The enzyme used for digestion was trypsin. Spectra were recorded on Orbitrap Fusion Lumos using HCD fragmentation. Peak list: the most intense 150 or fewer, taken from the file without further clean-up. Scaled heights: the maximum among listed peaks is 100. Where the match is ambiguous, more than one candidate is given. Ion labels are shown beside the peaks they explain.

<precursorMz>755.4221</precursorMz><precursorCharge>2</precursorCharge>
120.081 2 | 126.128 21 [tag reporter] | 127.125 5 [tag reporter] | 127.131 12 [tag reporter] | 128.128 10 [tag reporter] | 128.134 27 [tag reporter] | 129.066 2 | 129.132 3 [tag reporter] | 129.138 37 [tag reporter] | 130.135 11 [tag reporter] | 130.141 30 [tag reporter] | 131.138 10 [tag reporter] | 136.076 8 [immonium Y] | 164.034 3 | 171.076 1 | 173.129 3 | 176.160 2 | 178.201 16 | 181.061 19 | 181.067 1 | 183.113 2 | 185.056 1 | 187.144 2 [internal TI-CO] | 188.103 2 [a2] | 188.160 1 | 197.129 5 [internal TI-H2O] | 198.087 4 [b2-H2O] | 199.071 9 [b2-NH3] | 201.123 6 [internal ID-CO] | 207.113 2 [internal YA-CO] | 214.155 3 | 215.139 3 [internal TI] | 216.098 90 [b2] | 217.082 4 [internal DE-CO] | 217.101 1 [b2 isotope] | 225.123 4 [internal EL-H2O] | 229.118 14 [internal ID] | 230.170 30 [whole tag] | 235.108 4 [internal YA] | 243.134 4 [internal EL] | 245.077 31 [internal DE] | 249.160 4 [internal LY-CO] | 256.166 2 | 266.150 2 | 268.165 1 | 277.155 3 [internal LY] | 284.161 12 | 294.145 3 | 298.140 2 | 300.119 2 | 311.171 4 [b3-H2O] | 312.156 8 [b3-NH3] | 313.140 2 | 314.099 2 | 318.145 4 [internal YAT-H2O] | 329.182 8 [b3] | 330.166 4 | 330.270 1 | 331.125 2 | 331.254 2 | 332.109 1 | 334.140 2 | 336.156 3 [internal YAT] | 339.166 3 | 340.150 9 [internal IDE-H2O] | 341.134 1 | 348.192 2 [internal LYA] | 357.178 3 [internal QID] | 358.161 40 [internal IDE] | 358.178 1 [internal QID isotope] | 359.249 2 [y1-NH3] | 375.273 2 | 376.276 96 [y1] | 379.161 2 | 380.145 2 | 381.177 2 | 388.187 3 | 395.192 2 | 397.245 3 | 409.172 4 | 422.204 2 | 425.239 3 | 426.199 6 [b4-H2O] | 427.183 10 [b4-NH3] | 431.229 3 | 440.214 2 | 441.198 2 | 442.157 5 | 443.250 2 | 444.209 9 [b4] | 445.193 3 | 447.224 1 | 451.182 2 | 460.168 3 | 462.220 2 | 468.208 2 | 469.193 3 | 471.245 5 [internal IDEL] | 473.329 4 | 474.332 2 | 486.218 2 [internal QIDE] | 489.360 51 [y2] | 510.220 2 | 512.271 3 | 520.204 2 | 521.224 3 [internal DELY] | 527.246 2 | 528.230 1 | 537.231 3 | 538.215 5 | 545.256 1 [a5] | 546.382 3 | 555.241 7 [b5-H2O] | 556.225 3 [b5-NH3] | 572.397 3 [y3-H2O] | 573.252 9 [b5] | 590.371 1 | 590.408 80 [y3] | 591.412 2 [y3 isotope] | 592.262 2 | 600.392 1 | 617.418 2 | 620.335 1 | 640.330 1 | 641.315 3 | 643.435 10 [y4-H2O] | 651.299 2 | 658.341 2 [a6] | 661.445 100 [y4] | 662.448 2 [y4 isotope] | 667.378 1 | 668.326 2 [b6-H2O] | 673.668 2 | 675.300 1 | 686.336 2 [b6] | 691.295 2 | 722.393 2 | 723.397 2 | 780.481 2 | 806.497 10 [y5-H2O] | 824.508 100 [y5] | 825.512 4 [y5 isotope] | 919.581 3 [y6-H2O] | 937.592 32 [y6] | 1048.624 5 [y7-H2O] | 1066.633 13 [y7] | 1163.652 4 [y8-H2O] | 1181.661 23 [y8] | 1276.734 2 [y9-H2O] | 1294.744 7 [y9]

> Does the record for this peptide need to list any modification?
Modified: yes (a TMT 6/10/11-plex tag on K11).

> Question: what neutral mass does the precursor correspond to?
1508.830 Da, which is the difference m/z − 1.00728 multiplied by 2.

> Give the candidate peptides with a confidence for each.
1) SQIDELYATIK(tmt) 0.99

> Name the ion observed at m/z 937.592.
You are looking at y6 at m/z 937.592, which corresponds to the last 6 residues (LYATIK), charge 1+.

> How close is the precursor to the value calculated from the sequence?
We calculate m/z 755.4217, so the error is +0.5 ppm.